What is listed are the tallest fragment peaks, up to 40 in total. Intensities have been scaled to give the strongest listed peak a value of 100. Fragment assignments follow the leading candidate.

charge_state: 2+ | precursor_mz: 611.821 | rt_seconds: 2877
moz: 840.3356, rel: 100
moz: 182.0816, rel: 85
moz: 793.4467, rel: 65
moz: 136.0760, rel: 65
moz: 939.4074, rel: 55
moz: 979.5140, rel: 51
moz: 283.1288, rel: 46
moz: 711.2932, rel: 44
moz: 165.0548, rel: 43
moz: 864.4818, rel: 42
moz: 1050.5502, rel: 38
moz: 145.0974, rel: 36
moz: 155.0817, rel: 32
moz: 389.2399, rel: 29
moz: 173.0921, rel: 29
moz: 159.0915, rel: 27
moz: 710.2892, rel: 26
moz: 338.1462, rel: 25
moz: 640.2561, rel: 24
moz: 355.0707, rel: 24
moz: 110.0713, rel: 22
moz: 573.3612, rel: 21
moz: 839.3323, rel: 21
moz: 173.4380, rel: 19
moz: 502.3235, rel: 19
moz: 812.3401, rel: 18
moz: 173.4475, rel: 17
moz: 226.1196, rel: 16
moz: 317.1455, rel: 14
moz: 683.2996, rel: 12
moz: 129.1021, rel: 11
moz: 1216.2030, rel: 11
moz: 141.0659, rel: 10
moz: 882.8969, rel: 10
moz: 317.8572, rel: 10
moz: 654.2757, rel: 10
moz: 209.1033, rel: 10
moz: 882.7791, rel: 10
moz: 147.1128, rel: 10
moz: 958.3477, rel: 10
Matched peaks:
y1	147.1128
y3	389.2399
y4	502.3235
y5	573.3612
y7	793.4467
y8	864.4818
y9	979.5140
y10	1050.5502
b2	173.0921
y1-H2O	129.1021
b2-H2O	155.0817
b3-H2O	226.1196
a2	145.0974
imm(Y)	136.0760
Peptide candidates:
1) ATADAGYAILEK, 99%
Modifications: none; Molecular formula: C54H87N13O19; Explained intensity: 40%; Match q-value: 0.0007; From protein: RNA-binding protein 10 (RBM10, P98175); Location: 688-699; Taxon: Homo sapiens; Measured neutral mass: 1221.627 Da; Order taken from the database: A1-T2, G6-Y7, L10-E11

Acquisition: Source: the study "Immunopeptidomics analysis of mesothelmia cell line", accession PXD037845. This one is from Homo sapiens. HLA class I immunopeptidome of a patient-derived epithelioid mesothelioma cell line, explored to find candidate tumor antigens (cancer testis antigens, endogenous retrovirus-derived and modified peptides) for vaccines. HLA-I peptides were immunoprecipitated from one cell line and fractionated into 10 pooled RP-HPLC fractions, each analysed by LC-MS/MS. A protease was not used on the sample before the peptides were measured. The data come from Orbitrap Fusion.